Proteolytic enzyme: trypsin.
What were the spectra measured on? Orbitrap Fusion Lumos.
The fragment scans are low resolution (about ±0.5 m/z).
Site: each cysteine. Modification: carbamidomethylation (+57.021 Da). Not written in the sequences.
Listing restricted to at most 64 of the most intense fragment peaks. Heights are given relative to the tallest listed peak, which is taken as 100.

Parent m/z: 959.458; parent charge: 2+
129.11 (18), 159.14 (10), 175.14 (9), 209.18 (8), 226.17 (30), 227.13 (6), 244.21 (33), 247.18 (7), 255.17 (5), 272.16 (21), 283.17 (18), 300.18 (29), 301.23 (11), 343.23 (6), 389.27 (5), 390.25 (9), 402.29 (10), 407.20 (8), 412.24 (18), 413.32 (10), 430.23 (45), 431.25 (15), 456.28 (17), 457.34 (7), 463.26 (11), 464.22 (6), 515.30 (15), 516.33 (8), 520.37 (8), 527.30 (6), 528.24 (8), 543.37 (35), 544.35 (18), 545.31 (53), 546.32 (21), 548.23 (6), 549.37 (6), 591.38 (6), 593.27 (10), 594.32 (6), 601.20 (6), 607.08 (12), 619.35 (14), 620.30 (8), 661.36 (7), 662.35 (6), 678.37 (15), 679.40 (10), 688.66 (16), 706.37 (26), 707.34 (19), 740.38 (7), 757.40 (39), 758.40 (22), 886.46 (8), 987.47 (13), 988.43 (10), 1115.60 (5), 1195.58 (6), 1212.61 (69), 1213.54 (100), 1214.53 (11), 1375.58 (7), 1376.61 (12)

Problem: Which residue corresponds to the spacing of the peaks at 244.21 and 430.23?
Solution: The residue mass of tryptophan (W) is 186.08, which matches the gap of 186.02.

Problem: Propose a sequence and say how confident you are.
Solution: DKWLYPQTEPDQQNR, 0.99

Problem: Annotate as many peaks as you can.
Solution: immonium W 159.14, y1 175.14, b2-H2O 226.17, b2 244.21, y2-NH3 272.16, a3 402.29, b3-H2O 412.24, b3 430.23, b3 iso1 431.25, a4 515.30, y4-H2O 527.30, y4-NH3 528.24, b4 543.37, y4 545.31, y4 iso1 546.32, y10++ 607.08, a5 678.37, y11++ 688.66, b5 706.37, y6-NH3 740.38, y6 757.40, y6 iso1 758.40, y7 886.46, y8 987.47, y8 iso1 988.43, y9 1115.60, y10-NH3 1195.58, y10 1212.61, y11 1375.58

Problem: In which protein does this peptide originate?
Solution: Uncharacterized protein (SPN3US_0029, G5DEC2), residues 9 to 23.

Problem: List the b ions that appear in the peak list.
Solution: b2, b3, b4 and b5.

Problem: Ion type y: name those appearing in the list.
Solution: y1, y4, y6, y7, y8, y9, y10 and y11.

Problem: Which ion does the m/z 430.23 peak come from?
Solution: m/z 430.23 = b3; the first 3 residues (DKW), charge 1+.